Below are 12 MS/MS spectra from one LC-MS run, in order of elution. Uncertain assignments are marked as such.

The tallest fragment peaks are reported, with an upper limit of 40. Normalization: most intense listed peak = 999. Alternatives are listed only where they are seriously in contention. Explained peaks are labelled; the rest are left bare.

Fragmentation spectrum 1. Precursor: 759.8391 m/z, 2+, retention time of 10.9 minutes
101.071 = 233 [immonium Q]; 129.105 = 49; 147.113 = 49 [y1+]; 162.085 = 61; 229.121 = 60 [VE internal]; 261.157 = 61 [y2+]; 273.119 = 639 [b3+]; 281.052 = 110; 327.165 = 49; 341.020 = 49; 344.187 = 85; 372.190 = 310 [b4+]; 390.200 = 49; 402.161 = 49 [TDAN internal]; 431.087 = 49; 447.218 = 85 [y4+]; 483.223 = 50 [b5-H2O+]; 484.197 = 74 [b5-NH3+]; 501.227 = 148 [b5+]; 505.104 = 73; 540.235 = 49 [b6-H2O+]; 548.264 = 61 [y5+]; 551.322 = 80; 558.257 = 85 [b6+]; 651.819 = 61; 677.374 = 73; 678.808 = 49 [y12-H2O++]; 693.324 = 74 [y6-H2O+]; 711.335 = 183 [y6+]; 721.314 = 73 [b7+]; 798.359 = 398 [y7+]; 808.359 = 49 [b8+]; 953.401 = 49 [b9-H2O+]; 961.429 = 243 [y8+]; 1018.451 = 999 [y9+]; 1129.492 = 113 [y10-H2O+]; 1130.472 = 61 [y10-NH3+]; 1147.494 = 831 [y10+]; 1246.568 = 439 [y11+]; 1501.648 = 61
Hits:
- SGQVEGYSYTDANK (almost certain, 99%)
Calculated monoisotopic mass: 1517.6634 Da

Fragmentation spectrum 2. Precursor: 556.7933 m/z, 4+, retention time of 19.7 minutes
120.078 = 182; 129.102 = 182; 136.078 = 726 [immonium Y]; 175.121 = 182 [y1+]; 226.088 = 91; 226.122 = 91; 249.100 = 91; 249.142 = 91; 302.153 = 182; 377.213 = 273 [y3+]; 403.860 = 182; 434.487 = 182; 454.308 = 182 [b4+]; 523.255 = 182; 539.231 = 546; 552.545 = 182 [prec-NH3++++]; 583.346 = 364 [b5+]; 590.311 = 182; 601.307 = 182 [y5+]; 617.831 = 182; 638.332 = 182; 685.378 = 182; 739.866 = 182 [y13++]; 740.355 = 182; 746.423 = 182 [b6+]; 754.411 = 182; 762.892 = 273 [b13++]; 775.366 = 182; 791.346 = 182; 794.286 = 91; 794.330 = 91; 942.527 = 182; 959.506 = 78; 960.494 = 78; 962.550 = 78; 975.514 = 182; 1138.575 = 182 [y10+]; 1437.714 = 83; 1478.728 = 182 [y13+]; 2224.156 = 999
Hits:
- RLLAEYPDKFGFSVSHTTR (highly likely, 90%)
Calculated monoisotopic mass: 2223.1437 Da

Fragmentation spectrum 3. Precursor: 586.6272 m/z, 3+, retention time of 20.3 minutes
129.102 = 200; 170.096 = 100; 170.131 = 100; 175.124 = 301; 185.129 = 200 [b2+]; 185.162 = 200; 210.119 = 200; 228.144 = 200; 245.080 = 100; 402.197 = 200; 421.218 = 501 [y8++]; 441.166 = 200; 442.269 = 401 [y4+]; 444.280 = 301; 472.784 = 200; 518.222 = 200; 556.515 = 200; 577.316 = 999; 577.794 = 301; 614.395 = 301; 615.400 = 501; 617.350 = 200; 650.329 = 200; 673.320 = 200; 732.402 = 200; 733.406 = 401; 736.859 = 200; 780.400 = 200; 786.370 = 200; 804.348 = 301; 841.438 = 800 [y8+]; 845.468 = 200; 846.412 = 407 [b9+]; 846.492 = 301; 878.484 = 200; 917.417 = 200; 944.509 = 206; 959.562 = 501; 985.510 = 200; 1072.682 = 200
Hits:
- IAIMTSGGDAPGMNPAVR (about even, 60%)

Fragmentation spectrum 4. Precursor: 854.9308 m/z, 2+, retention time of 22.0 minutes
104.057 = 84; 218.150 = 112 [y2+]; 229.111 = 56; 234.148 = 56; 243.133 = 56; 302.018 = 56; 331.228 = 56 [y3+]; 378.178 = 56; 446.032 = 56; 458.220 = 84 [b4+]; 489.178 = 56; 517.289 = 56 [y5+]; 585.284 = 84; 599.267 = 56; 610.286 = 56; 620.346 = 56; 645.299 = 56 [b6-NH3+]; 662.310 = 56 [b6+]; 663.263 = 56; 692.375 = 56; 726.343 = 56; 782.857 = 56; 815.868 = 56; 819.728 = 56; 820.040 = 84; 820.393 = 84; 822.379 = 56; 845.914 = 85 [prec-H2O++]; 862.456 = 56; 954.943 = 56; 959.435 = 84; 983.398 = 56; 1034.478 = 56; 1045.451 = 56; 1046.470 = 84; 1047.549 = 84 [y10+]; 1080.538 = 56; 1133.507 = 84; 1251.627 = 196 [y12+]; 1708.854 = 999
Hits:
- KDVDGFGPYNVGELAK (highly likely, 90%)
Calculated monoisotopic mass: 1707.8468 Da

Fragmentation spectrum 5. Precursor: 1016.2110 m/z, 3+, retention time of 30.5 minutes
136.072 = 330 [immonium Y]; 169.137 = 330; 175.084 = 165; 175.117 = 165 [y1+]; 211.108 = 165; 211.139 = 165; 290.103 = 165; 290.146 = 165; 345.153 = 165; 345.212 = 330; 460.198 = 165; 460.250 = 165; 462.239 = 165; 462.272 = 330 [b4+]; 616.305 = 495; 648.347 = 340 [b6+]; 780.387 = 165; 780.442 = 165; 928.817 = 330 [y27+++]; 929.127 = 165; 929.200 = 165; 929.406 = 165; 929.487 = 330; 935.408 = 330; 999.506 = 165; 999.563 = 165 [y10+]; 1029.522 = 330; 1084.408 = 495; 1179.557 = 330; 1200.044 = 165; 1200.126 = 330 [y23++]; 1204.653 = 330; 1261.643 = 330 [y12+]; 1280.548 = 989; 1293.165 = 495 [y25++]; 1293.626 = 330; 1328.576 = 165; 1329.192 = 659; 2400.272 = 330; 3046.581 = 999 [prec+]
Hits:
- VYKADAPMNTAAITPLKDFVILGGGQEAR (about even, 60%)

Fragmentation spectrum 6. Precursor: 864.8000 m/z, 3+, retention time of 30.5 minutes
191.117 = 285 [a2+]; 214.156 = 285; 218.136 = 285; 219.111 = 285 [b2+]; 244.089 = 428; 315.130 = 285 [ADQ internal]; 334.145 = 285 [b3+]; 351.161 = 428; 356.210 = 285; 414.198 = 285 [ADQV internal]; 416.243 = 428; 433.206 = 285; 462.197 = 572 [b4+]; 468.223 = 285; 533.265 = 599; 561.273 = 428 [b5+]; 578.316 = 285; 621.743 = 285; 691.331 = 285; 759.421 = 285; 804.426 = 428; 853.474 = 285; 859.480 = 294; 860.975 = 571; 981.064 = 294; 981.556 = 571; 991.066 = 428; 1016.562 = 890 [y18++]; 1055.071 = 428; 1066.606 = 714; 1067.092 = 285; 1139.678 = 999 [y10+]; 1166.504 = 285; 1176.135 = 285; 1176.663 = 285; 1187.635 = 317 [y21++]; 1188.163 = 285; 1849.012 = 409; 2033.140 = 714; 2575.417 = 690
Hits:
- FADQVAIQLNDTHPTLAIVELQR (about even, 60%)

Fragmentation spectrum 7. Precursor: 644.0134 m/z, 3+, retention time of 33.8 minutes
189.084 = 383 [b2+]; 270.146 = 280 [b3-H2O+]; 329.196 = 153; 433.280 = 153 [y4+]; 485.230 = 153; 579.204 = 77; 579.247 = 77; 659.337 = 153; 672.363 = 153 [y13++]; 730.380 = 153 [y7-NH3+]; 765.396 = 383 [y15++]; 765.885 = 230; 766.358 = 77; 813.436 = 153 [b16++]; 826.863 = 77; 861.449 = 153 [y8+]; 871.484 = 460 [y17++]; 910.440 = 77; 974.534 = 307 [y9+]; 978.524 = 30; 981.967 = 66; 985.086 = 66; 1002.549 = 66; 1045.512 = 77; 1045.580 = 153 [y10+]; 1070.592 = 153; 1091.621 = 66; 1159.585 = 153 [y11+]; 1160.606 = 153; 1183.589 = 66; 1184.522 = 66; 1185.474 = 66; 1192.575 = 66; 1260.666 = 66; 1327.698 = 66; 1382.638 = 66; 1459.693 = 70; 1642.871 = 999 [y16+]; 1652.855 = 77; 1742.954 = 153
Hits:
- TSVLADALNAINNAEKTGK (almost certain, 99%)
Calculated monoisotopic mass: 1929.0167 Da

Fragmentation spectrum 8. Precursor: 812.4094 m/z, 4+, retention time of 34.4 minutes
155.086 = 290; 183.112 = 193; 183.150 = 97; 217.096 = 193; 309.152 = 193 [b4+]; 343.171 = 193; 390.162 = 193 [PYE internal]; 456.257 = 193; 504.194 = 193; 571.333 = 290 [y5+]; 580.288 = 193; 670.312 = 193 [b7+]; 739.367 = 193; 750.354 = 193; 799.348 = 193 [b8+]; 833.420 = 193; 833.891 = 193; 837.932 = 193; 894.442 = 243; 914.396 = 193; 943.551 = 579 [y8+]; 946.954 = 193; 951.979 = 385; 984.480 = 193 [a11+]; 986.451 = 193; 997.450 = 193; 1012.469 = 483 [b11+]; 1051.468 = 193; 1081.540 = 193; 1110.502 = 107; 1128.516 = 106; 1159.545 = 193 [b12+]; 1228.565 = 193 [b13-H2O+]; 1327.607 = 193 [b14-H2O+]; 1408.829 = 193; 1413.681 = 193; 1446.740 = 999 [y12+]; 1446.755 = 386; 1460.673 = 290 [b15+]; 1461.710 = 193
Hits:
- GPPGTPYEGGVFSVDINIPNEYPFKPPVMK (highly likely, 90%)
Calculated monoisotopic mass: 3245.6107 Da

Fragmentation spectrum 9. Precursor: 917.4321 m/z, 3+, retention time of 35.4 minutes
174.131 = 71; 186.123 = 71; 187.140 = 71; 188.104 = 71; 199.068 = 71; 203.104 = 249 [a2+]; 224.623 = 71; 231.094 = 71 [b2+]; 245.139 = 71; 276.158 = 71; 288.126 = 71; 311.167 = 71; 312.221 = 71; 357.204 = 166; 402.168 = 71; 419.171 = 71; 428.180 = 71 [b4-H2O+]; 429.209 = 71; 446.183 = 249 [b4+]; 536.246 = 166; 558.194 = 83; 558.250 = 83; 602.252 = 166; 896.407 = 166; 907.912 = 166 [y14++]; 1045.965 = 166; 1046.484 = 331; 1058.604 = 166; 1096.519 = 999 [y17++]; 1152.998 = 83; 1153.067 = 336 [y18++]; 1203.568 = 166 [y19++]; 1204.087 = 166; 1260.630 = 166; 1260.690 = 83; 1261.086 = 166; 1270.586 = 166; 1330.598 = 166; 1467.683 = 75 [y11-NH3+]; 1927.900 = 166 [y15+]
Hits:
- TENTITYINSELDELDREEFYR (highly likely, 90%)
Calculated monoisotopic mass: 2749.2719 Da

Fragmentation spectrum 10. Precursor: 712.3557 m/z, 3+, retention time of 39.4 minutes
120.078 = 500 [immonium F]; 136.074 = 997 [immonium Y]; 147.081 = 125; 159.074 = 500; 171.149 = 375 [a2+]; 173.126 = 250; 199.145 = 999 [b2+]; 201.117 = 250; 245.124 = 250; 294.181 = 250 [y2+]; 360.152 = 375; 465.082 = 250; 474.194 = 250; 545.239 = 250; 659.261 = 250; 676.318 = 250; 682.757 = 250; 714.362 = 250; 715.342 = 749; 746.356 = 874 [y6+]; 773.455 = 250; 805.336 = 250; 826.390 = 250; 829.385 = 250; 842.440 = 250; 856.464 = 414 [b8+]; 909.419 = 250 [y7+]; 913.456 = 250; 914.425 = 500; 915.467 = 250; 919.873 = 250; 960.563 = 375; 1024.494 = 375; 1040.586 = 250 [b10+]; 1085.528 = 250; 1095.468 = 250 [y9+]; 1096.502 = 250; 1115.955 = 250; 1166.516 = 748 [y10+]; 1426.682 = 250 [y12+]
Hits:
- VVAINDPFIAADYASYMFK (highly likely, 90%)
Calculated monoisotopic mass: 2134.0445 Da

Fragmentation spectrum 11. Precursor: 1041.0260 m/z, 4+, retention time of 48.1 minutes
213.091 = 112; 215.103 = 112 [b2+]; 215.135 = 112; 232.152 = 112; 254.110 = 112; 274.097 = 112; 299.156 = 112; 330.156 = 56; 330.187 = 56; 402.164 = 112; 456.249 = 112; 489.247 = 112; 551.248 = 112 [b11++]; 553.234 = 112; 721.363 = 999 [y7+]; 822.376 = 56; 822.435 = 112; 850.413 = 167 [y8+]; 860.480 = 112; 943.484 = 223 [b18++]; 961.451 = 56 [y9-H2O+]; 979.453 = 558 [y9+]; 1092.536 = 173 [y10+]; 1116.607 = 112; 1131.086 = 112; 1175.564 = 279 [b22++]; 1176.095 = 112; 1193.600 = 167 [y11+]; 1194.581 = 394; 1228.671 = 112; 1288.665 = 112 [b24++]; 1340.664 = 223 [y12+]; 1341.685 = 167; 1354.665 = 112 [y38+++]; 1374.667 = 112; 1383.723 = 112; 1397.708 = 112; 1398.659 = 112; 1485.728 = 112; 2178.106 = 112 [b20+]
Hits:
- VDADGAEDKTVKDLTTLLYETALLTSGFTLEEPSSFAGR (highly likely, 90%)
Calculated monoisotopic mass: 4160.0689 Da

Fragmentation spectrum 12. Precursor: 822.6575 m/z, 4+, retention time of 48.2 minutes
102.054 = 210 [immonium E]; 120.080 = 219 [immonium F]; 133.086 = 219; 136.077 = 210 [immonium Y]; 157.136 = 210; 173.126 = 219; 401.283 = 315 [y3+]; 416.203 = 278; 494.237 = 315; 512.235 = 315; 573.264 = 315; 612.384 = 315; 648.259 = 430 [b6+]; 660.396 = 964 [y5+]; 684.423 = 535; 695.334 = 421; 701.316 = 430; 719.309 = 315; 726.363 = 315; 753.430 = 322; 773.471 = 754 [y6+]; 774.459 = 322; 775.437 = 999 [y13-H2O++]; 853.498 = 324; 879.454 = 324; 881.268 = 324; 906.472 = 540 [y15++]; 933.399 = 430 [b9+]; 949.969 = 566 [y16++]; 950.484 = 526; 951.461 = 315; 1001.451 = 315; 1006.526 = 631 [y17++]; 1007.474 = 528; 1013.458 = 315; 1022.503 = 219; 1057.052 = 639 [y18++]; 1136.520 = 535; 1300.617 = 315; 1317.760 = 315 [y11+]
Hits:
- QAFDDAVADLETLSEDSYKDSTLIMQLLR (highly likely, 90%)
Calculated monoisotopic mass: 3286.5915 Da

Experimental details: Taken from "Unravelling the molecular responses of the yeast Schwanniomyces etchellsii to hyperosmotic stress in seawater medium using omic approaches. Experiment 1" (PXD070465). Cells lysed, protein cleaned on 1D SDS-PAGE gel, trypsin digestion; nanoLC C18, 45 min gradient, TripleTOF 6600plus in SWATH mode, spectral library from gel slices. Recorded for this sample: organism: Schwanniomyces etchellsii; strain: CECT 11406; material: yeast cells. Proteins were digested with trypsin. Spectrometer: TripleTOF 6600+.